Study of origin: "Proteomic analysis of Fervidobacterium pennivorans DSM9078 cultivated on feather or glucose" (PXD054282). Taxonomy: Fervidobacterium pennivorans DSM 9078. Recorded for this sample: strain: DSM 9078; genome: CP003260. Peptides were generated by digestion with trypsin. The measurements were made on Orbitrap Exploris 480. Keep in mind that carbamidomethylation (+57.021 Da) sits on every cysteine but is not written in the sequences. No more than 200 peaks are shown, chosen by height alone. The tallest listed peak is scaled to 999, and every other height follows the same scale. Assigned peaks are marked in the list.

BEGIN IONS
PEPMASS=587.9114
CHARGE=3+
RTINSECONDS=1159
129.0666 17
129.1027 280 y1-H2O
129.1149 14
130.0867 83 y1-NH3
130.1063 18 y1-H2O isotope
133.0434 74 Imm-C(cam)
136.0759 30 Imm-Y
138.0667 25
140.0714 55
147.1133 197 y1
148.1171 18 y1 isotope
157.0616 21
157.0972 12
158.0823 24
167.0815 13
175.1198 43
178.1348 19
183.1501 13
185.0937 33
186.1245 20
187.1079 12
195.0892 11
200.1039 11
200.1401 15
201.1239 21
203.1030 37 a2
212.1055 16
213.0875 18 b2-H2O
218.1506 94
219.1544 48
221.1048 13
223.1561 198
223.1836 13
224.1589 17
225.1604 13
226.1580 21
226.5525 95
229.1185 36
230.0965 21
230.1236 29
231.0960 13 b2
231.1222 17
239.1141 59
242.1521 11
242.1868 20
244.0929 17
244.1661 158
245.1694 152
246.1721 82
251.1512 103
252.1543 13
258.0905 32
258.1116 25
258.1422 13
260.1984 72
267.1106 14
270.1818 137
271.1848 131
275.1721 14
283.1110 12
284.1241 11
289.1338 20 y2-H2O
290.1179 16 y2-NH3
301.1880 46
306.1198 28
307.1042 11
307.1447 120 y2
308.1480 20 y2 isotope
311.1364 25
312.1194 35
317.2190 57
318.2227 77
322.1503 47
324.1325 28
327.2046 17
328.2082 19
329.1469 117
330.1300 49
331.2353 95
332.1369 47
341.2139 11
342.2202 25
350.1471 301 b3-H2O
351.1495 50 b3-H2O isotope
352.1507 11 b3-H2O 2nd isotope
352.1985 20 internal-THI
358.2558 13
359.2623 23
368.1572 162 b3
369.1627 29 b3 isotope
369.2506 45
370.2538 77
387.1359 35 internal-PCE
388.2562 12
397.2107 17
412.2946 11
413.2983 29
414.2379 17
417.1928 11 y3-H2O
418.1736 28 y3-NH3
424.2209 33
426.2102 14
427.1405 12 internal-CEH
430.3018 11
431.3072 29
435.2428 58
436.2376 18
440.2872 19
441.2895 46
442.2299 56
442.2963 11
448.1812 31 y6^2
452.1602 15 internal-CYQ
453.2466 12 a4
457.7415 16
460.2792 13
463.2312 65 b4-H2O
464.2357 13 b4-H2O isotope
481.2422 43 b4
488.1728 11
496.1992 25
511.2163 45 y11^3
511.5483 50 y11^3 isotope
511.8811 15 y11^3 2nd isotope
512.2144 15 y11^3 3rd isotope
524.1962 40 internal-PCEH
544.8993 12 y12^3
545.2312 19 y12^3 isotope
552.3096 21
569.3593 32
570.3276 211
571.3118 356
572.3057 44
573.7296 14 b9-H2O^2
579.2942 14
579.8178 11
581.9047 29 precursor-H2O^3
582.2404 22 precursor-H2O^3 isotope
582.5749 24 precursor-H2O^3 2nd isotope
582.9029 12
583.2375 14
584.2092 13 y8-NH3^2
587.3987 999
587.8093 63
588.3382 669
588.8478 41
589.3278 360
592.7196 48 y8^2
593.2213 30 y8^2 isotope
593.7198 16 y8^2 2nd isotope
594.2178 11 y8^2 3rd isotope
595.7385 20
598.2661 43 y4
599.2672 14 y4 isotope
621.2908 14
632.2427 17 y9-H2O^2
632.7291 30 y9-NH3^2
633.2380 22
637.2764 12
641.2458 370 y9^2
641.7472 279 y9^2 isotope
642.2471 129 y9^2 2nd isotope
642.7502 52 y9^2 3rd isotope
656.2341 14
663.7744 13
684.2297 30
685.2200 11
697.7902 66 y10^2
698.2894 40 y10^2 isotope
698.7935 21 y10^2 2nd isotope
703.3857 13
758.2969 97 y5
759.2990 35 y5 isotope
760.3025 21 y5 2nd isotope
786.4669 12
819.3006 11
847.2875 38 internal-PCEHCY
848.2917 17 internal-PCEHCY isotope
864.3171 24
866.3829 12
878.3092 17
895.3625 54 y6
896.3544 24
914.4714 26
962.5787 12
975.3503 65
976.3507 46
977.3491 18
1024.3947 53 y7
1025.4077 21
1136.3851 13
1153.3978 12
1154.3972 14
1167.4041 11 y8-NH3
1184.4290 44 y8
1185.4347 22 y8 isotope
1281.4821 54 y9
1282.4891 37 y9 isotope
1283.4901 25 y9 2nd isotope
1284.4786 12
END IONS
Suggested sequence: ETHIPCEHCYQCK, probability 99%
Formula: C72H108N22O24S3
Monoisotopic mass: 1760.7069 Da
Bond coverage: 11 of 12
From protein: Theronine dehydrogenase-like Zn-dependent dehydrogenase (Ferpe_1637, H9UDV2)
Position in protein: 100-112
Species: Fervidobacterium pennivorans
Peptide ends: one end was not made by the enzyme
Order not fixed by the main ion series: Y10-Q11